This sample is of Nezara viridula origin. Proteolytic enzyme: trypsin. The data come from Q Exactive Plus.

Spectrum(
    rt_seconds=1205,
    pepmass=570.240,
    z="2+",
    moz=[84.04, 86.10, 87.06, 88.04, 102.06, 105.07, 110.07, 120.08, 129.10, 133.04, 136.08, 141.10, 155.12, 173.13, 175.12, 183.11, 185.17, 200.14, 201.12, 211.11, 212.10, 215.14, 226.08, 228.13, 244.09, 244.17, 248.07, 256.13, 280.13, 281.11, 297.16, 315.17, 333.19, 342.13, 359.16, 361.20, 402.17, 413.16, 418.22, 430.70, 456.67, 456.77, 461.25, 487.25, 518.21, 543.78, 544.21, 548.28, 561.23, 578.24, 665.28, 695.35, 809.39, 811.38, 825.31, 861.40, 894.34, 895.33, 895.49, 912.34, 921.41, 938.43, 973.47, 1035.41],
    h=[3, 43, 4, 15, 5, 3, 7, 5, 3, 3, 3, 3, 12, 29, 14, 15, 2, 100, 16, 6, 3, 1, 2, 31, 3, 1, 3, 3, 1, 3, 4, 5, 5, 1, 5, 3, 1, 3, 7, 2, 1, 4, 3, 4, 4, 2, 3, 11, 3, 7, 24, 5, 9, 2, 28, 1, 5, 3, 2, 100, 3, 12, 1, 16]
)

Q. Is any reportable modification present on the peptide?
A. Yes. Present: carbamidomethylation on C4 and carbamidomethylation on C6.

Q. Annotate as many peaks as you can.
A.
- y1, 175.12
- y2, 361.20
- y3, 418.22
- y5, 665.28
- y6, 825.31
- y6^2+, 413.16
- y7, 912.34
- y7^2+, 456.67
- b2, 228.13
- b3, 315.17
- y4-17^2+, 281.11
- y7-18, 894.34
- y7-17, 895.33
- b2-17, 211.11
- b3-18, 297.16
- a1, 87.06
- a2, 200.14
- prec-18^2+, 561.23
- internal-LS-28, 173.13
- internal-LS-18, 183.11
- internal-LS, 201.12
- internal-SC(+57.02), 248.07
- Imm-L/I, 86.10
- Imm-C(cam), 133.04

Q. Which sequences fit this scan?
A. NLSC(+57.02)SC(+57.02)GWR
Confidence: confident

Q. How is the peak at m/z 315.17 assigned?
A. m/z 315.17: b3, the first 3 residues (NLS), charge 1+.

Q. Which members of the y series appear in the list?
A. y1, y2, y3, y5, y6 and y7.